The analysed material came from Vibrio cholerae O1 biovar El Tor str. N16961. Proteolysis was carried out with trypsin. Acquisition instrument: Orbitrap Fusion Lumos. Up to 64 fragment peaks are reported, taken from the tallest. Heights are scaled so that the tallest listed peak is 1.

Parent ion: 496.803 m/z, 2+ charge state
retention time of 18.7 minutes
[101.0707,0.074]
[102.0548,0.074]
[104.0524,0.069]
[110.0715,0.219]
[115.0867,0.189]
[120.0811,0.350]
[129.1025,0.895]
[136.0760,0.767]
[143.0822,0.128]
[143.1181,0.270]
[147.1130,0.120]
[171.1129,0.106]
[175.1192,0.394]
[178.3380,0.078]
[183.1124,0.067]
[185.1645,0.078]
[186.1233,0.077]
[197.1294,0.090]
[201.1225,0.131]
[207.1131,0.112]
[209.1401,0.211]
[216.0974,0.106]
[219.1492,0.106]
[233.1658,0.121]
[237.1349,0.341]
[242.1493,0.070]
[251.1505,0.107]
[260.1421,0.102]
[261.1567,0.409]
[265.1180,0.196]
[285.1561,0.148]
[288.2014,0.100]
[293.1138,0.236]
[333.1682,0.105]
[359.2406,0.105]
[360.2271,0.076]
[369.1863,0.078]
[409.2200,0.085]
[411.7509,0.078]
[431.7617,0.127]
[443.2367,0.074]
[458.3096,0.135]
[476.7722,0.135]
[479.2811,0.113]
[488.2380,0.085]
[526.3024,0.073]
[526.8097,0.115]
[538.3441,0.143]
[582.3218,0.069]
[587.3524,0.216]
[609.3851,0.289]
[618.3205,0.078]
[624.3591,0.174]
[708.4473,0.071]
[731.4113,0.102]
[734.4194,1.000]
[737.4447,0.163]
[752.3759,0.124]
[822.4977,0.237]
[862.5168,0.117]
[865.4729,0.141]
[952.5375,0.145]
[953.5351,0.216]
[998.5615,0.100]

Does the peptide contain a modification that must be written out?
No.

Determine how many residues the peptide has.
9 residues.

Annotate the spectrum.
| m/z | ion |
|---|---|
| 175.1192 | y1 |
| 288.2014 | y2 |
| 538.3441 | y4 |
| 609.3851 | y5 |
| 708.4473 | y6 |
| 822.4977 | y7 |
| 411.7509 | y7²⁺ |
| 171.1129 | b2 |
| 285.1561 | b3 |
| 143.1181 | a2 |
| 110.0715 | Imm-H |

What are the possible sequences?
GINVAHLIR
Posterior probability: 99%
Looks chimeric with: AAYEVSQLQHAIR, charge 3, m/z 495.93; its peaks: b2 143.0822, y3 359.2406, y5 624.3591, y6 737.4447, y8 952.5375